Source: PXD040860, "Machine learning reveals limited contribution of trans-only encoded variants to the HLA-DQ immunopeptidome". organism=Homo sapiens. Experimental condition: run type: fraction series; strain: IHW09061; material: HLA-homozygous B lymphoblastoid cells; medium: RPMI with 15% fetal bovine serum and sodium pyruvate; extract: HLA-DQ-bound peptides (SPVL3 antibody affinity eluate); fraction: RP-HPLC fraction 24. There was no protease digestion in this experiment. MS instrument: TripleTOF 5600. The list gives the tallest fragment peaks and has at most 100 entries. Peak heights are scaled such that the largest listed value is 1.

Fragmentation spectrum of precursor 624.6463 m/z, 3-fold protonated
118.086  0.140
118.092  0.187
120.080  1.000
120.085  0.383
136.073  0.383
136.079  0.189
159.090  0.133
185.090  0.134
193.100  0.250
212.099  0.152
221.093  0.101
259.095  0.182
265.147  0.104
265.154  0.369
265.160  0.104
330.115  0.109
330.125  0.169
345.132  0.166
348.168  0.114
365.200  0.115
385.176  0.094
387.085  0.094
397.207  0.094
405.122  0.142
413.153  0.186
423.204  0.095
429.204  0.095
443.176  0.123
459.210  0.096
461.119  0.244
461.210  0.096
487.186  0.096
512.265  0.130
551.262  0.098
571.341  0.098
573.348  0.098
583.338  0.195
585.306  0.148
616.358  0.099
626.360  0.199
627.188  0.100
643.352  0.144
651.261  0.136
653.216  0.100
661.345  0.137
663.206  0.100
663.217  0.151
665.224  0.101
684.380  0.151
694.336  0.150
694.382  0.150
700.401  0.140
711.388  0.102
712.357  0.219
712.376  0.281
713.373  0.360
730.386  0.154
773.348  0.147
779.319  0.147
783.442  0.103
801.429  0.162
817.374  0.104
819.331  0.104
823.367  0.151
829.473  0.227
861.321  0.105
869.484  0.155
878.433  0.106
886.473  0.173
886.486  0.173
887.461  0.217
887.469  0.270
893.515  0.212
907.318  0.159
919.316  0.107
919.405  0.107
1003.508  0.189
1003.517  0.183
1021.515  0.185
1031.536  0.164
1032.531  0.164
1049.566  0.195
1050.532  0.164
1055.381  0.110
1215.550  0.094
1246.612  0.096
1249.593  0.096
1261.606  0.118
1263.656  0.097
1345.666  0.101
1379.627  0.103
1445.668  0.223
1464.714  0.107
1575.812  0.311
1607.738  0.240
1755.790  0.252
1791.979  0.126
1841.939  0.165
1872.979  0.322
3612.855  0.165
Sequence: EPRFISVGYVDDTQFV - 0.99
Mods: none
Formula: C86H126N20O27
Calculated monoisotopic mass: 1870.9101 Da
Error: +3.7 ppm
Cleavages seen: 7 of 15
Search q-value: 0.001
Observed mass: 1870.917 Da
Order taken from the database: E1-I5, V7-G8, V10-D11, D12-Q14
Marked peaks: [(118.086, "y(1)+"), (120.080, "immonium F"), (136.073, "immonium Y"), (265.154, "y(2)+"), (365.200, "b(3)-H2O+"), (512.265, "b(4)-H2O+"), (643.352, "b(5)+"), (712.376, "b(6)-H2O+"), (713.373, "b(6)-NH3+"), (730.386, "b(6)+"), (823.367, "y(7)+"), (886.473, "b(8)+"), (1031.536, "b(9)-H2O+"), (1032.531, "b(9)-NH3+"), (1246.612, "b(11)-NH3+"), (1263.656, "b(11)+"), (1607.738, "b(14)+")]